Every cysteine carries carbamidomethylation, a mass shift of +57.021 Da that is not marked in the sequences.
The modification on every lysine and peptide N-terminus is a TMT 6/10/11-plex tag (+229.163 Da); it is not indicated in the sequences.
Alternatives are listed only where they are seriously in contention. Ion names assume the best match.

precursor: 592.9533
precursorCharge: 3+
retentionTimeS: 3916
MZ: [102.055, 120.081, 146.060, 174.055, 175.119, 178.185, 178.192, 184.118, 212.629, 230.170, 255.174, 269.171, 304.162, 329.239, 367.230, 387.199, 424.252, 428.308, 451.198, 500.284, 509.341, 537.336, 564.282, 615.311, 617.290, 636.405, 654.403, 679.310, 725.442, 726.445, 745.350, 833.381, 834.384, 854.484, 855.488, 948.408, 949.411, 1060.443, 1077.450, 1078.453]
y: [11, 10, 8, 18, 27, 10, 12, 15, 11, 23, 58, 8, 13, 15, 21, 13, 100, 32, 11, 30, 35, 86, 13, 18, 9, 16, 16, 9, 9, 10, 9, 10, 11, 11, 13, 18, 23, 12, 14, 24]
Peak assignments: b2 at 424.252, b3 at 537.336, a3 at 509.341, y4-CH4SO at 500.284, y1 at 175.119, whole tag at 230.170, b1 at 367.230, y5-CH4SO at 615.311, y7-CH4SO at 948.408, b4 at 636.405, b1++ at 184.118, y8-CH4SO at 1077.450, y4 at 564.282, y2 at 304.162, y3-CH4SO at 387.199, imm(E) at 102.055, b2++ at 212.629, y3 at 451.198, y6-CH4SO M+1 at 834.384, y6-CH4SO at 833.381, y5 at 679.310, b3++ at 269.171
Proposed peptides:
1. HGIVEDW(+31.99)DLM(+15.99)ER, 85%
2. something unlisted, 15%
Modified residues: dioxidation on W7 and oxidation on M10
Elemental formula: C73[13C]4H118N19[15N]O26S
Calculated monoisotopic mass: 1775.8351 Da
Cleavages seen: 9 of 11
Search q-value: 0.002
Protein match: Actin-related protein 3 (ACTR3, P61158)
Residues: 80-91
Taxon: Homo sapiens
Measured neutral mass: 1775.838 Da

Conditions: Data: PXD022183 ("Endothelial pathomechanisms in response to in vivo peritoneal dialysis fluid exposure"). Derived from Homo sapiens. Protease for the digest: trypsin. Which instrument and fragmentation? Q Exactive and HCD.